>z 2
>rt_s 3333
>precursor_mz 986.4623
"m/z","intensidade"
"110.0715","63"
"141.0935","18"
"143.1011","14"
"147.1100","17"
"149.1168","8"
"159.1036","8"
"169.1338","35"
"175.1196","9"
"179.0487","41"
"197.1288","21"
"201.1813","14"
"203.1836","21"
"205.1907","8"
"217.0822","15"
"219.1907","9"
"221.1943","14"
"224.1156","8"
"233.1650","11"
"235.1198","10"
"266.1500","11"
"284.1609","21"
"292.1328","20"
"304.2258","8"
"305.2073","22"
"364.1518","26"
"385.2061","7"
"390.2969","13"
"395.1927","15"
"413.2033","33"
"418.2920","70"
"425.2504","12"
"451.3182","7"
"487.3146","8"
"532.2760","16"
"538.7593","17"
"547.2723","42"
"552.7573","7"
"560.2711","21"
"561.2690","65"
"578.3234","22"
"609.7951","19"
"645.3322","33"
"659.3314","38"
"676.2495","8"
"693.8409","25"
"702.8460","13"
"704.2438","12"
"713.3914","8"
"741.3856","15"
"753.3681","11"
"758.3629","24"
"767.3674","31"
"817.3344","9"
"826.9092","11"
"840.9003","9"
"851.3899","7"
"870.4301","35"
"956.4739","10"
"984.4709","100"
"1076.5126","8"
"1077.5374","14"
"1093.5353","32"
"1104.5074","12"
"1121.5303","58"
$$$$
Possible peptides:
1. [iTRAQ8plex]-IC[Carbamidomethyl]YENHPVSEFIC[Carbamidomethyl]	confident
PTMs: an iTRAQ 8-plex tag on the N-terminus, carbamidomethylation on C2 and carbamidomethylation on C13
Formula: C80[13C]7H130N21[15N]O26S2
Mass error: -3.7 ppm
Intensity explained: 69%
Bonds covered: 12 of 12
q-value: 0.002
Interpreted peaks:
110.07	Imm-H
169.13	internal-PV-28
179.05	y1
197.13	internal-PV
217.08	internal-SE
235.12	internal-HP
266.15	internal-PVS-18
284.16	internal-PVS
292.13	y2
364.15	internal-SEF
390.30	a1
413.20	internal-PVSE
418.29	b1
552.76	b6-17^2
560.27	internal-PVSEF
561.27	b6^2
578.32	b2
609.80	b7^2
659.33	b8^2
693.84	b9-18^2
702.85	b9^2
713.39	a3
741.39	b3
758.36	b10-18^2
767.37	b10^2
840.90	b11^2
851.39	y7
870.43	b4
956.47	a5
984.47	b5
1093.54	a6
1104.51	b6-17
1121.53	b6

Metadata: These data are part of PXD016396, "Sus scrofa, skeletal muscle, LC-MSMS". This one is from Sus scrofa domesticus. Experimental condition: run type: fraction series; strain: Duroc x Landrace x Large White crossbred; material: longissimus dorsi skeletal muscle; multiplexed diets: control (1.31% lysine), lysine deficiency (0.83% lysine), lysine rescue, pooled reference; fraction: 14. Protein cleavage by trypsin. Recorded with HCD fragmentation (instrument: Orbitrap Fusion).